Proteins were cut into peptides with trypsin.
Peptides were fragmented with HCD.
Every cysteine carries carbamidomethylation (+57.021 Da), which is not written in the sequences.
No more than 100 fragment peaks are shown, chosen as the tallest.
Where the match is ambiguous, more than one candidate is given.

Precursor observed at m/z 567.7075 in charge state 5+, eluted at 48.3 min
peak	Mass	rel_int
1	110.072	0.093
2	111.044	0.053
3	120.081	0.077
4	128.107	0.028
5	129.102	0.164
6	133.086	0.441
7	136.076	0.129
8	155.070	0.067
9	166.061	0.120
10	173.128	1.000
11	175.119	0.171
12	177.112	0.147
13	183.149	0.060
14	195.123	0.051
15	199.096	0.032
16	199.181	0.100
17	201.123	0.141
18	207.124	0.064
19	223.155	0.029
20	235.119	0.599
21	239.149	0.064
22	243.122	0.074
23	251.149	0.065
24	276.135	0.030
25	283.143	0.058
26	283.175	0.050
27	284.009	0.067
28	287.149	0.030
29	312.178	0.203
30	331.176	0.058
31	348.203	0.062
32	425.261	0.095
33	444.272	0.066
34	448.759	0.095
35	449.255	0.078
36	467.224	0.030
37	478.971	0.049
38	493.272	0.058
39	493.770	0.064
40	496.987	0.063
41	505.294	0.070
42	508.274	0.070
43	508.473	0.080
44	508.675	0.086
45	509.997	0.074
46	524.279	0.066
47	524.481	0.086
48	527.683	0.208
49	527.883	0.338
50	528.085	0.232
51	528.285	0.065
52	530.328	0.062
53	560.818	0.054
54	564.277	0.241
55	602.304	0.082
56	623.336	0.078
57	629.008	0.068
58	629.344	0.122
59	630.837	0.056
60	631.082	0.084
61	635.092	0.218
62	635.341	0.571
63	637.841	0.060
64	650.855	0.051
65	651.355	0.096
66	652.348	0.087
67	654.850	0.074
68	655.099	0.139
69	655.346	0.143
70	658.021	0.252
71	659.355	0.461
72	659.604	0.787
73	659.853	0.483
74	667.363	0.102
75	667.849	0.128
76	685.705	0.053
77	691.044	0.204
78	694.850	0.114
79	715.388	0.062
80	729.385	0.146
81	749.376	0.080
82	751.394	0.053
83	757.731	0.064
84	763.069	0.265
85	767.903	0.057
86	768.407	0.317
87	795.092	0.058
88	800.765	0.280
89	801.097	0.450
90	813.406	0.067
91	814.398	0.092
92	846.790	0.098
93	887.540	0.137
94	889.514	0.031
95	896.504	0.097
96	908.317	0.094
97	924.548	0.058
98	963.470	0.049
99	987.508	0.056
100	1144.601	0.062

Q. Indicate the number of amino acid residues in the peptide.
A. Number of residues: 23.

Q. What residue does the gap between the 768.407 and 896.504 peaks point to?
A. It works out to 128.097, which fits lysine (K) (residue mass 128.095).

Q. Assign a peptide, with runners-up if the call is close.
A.
  SLPHITDVSWRLEYQIKTNQLHR [99%]

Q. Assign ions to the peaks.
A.
| m/z | ion |
|---|---|
| 175.119 | y1 |
| 312.178 | y2 |
| 425.261 | y3 |
| 667.363 | y5 |
| 768.407 | y6 |
| 896.504 | y7 |
| 448.759 | y7^2 |
| 505.294 | y8^2 |
| 650.855 | y10^2 |
| 715.388 | y11^2 |
| 629.008 | y14^3 |
| 658.021 | y15^3 |
| 691.044 | y16^3 |
| 729.385 | y17^3 |
| 763.069 | y18^3 |
| 800.765 | y19^3 |
| 508.274 | y20^5 |
| 527.683 | y21^5 |
| 201.123 | b2 |
| 767.903 | b13^2 |
| 560.818 | y9-17^2 |
| 637.841 | b11-18^2 |
| 173.128 | a2 |
| 348.203 | internal LPH |
| 467.224 | internal HITD |
| 564.277 | internal PHITD |
| 110.072 | immonium H |
| 136.076 | immonium Y |
| 508.473 | y20^5+i |
| 508.675 | y20^5+2i |
| 527.883 | y21^5+i |
| 528.085 | y21^5+2i |
| 528.285 | y21^5+3i |
| 629.344 | y14^3+i |
| 801.097 | y19^3+i |